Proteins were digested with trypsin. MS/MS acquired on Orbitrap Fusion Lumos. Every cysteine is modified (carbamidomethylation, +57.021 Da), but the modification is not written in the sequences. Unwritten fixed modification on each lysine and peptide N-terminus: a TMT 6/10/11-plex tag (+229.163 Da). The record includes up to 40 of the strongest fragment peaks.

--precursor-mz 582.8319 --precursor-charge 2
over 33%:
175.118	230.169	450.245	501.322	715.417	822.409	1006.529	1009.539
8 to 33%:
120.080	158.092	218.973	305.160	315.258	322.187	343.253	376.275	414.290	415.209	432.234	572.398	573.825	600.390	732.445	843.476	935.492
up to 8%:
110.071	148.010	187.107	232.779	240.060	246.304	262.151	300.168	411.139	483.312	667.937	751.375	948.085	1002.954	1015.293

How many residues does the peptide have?
Residue count: 8.

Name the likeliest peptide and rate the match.
  LASVDQFR (prob. 99%)

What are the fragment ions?
175.118 [y1 +R], 322.187 [y2 +F], 450.245 [y3 +Q], 751.375 [y6 +SVD], 822.409 [y7 +A], 343.253 [b1 +L], 414.290 [b2 +A], 501.322 [b3 +S], 600.390 [b4 +V], 715.417 [b5 +D], 843.476 [b6 +Q], 158.092 [y1-NH3], 305.160 [y2-NH3], 432.234 [y3-H2O], 483.312 [b3-H2O], 315.258 [a1], 572.398 [a4], 573.825 [p-H2O(2+)], 187.107 [int. SV], 120.080 [Imm-F], 230.169 [whole tag]